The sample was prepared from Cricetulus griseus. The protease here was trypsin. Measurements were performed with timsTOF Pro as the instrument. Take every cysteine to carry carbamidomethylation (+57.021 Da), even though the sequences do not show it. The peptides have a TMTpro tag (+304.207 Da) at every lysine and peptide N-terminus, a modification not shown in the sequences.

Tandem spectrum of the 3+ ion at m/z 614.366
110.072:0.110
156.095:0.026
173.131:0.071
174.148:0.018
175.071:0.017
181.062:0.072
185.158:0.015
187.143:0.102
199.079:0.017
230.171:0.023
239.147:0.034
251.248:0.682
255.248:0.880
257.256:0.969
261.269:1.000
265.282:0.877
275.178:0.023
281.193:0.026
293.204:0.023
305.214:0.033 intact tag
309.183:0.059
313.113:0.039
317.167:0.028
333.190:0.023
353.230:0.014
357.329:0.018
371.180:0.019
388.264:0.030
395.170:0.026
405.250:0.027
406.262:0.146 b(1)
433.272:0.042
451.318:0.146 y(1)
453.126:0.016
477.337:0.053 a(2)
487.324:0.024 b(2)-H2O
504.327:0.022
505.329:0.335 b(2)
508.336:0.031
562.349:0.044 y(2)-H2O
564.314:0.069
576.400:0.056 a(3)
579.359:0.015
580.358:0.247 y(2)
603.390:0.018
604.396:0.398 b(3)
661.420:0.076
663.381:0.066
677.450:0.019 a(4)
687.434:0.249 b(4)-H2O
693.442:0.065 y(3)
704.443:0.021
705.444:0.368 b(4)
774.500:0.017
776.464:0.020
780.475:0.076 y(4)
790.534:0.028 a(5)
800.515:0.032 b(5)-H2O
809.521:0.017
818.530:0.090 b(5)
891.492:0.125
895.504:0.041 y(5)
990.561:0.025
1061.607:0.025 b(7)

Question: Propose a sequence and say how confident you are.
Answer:
1) TVVTLQDSLEK	99%

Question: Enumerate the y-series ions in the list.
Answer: y1, y2, y3, y4 and y5.

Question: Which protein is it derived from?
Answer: Bone marrow stromal antigen 2 (Bst2, Q6WRU0), residues 95 to 105; number of other genes with the same peptide: 2.

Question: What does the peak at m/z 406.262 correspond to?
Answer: That peak, m/z 406.262, is b(1): the first residue (T), charge 1+.

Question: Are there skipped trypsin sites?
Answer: Missed cleavages: none.